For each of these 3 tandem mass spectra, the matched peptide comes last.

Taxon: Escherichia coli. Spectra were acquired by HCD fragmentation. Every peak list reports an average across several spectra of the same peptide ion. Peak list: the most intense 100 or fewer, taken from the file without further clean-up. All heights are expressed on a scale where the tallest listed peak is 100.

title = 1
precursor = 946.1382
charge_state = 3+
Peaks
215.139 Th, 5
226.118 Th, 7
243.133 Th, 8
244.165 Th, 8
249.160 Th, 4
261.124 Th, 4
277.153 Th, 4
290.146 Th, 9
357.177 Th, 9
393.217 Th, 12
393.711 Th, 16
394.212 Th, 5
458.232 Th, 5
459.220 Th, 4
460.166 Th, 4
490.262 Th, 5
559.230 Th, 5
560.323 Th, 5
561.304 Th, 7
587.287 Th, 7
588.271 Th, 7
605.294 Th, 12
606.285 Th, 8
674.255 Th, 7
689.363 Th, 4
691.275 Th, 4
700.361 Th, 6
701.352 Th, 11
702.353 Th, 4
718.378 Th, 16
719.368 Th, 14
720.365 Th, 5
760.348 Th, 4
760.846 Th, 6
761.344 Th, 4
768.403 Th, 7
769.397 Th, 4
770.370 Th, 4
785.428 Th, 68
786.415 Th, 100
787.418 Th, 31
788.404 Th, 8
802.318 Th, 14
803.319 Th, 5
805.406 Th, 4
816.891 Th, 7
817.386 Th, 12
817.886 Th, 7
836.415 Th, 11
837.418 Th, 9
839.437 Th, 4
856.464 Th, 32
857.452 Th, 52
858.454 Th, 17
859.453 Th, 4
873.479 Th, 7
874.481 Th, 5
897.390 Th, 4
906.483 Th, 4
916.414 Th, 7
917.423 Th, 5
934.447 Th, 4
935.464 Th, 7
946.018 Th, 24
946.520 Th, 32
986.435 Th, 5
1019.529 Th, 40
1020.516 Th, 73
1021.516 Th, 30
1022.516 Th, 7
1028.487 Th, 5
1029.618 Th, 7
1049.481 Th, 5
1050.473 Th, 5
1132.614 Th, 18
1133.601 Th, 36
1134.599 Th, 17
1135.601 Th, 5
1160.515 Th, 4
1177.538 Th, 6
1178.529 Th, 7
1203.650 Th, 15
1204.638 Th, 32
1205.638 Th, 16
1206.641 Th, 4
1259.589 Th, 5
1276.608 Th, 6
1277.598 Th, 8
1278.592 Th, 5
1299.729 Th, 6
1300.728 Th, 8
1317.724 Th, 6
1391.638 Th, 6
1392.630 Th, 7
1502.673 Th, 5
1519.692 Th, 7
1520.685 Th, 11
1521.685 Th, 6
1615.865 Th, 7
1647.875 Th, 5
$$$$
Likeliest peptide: IENTFLSEDQVDQLALYAPQATVN(deam)R, 0.99
Calculated monoisotopic mass: 2835.3927 Da
Explained intensity: 61%
From protein: Aspartate carbamoyltransferase regulatory chain (pyrI, P0A7F3)
Residues: 61-85
Protein's organism: Escherichia coli
Matched peaks: 215.139 a2, 226.118 int(PQ), 243.133 b2, 249.160 int(LY-CO), 277.153 int(LY), 290.146 y2, 357.177 b3, 393.711 y7 2+, 394.212 y7 2+ M+1, 458.232 b4, 460.166 int(SEDQ), 490.262 y4, 561.304 y5, 587.287 b5-H2O, 588.271 b5-NH3, 605.294 b5, 689.363 y6, 700.361 b6-H2O, 701.352 b6-NH3, 702.353 b6-NH3 M+1, 718.378 b6, 768.403 y7-H2O, 769.397 y7-NH3, 786.415 y7, 787.418 y7 M+1, 805.406 b7, 839.437 y8-H2O, 857.452 y8, 858.454 y8 M+1, 859.453 y8 M+2, 934.447 b8, 1020.516 y9, 1021.516 y9 M+1, 1022.516 y9 M+2, 1049.481 b9, 1050.473 b9 M+1, 1133.601 y10, 1134.599 y10 M+1, 1135.601 y10 M+2, 1160.515 b10-NH3, 1177.538 b10, 1178.529 b10 M+1, 1204.638 y11, 1205.638 y11 M+1, 1206.641 y11 M+2, 1259.589 b11-NH3, 1276.608 b11, 1277.598 b11 M+1, 1278.592 b11 M+2, 1299.729 y12-H2O, 1300.728 y12-H2O M+1, 1317.724 y12, 1391.638 b12, 1392.630 b12 M+1, 1502.673 b13-NH3, 1519.692 b13, 1520.685 b13 M+1, 1521.685 b13 M+2

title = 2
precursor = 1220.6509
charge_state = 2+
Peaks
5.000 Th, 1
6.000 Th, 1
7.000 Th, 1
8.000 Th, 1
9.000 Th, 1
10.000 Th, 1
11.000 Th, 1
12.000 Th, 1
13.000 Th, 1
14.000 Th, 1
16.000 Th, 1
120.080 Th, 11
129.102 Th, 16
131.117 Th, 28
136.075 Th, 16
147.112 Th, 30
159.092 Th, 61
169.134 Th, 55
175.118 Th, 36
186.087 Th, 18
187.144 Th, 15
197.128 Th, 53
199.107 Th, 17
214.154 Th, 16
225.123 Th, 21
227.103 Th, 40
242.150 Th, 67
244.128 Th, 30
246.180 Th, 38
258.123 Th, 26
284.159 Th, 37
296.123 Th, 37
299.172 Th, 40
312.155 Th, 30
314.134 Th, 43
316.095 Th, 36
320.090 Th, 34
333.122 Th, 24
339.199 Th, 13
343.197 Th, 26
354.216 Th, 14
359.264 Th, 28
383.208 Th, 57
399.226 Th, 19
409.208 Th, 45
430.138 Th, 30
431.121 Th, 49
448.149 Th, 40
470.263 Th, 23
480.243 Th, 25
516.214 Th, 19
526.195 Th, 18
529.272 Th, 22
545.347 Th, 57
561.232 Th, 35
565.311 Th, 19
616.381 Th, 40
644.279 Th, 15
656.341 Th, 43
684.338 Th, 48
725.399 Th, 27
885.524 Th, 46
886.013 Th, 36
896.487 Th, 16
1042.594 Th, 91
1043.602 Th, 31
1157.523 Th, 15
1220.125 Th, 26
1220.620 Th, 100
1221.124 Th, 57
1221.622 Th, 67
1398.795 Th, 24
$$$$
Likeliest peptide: IQGM(ox)DPVWVTAAIPESIAWLVK, 0.90
Calculated monoisotopic mass: 2439.2872 Da
Explained intensity: 49%
From protein: Cation efflux system protein CusB (cusB, P77239)
Residues: 238-259
Protein's organism: Escherichia coli
Matched peaks: 129.102 y1-H2O, 147.112 y1, 159.092 immonium W, 214.154 a2, 225.123 b2-NH3, 242.150 b2, 244.128 int(TAA), 246.180 y2, 296.123 int(PES-H2O), 299.172 b3, 312.155 int(DPV), 314.134 int(PES), 320.090 int(GM(ox)D), 333.122 int(QGM(ox)), 343.197 int(VTAA), 359.264 y3, 383.208 int(PVW), 448.149 int(QGM(ox)D), 545.347 y4, 561.232 b5, 616.381 y5, 684.338 int(PESIAW), 1042.594 y9, 1043.602 y9 M+1, 1221.622 b12-CH4SO, 1398.795 y13

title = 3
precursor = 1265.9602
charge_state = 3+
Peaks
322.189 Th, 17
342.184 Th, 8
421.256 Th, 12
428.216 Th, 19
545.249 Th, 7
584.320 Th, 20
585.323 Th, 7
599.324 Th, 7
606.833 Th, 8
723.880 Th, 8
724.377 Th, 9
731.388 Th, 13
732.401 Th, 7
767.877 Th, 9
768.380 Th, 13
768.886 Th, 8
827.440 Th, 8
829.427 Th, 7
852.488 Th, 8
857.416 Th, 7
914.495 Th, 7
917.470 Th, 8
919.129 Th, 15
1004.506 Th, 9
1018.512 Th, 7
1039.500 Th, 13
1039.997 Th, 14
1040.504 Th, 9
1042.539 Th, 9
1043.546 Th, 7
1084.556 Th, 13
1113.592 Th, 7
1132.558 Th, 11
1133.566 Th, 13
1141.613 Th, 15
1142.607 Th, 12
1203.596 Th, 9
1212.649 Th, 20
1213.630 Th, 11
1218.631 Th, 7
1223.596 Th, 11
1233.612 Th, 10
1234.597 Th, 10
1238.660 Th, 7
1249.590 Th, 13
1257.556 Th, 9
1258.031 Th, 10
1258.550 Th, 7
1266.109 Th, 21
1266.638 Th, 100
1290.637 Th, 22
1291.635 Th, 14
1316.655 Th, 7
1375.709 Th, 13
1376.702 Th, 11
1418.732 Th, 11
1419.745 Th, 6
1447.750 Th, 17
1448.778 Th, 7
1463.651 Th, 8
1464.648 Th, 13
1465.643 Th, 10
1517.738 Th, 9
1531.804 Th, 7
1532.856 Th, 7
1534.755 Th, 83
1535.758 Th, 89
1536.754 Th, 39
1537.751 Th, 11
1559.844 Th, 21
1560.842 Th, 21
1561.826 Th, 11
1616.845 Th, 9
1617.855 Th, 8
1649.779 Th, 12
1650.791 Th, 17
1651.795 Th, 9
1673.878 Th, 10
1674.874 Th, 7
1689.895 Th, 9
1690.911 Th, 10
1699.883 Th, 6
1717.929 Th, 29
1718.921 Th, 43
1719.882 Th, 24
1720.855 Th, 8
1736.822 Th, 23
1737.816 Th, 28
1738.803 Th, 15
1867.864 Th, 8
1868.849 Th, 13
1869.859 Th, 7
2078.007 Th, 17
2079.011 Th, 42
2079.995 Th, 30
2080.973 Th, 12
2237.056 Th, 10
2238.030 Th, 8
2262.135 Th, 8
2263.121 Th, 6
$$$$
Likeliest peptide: IRVGMTQQQVAYALGTPLMSDPFGTN(deam)TWFYVFR, 0.99
Calculated monoisotopic mass: 3794.8589 Da
Explained intensity: 50%
From protein: Outer membrane protein assembly factor BamE (bamE, P0A937)
Residues: 46-78
Protein's organism: Escherichia coli
Matched peaks: 322.189 y2, 342.184 int(PLM), 421.256 y3, 584.320 y4, 585.323 y4 M+1, 606.833 b11 2+, 723.880 b13 2+, 724.377 b13 2+ M+1, 731.388 y5, 732.401 y5 M+1, 768.380 y12 2+, 768.886 y12 2+ M+1, 914.495 b8, 917.470 y6, 1018.512 y7, 1042.539 b9, 1043.546 b9 M+1, 1133.566 y8, 1141.613 b10, 1142.607 b10 M+1, 1212.649 b11, 1234.597 y9, 1375.709 b12, 1376.702 b12 M+1, 1517.738 y12-H2O, 1535.758 y12, 1536.754 y12 M+1, 1537.751 y12 M+2, 1559.844 b14, 1560.842 b14 M+1, 1561.826 b14 M+2, 1616.845 b15, 1617.855 b15 M+1, 1650.791 y13, 1651.795 y13 M+1, 1699.883 b16-H2O, 1717.929 b16, 1718.921 b16 M+1, 1737.816 y14, 1738.803 y14 M+1, 1868.849 y15, 1869.859 y15 M+1, 2079.011 y17, 2079.995 y17 M+1, 2080.973 y17 M+2, 2237.056 y19, 2238.030 y19 M+1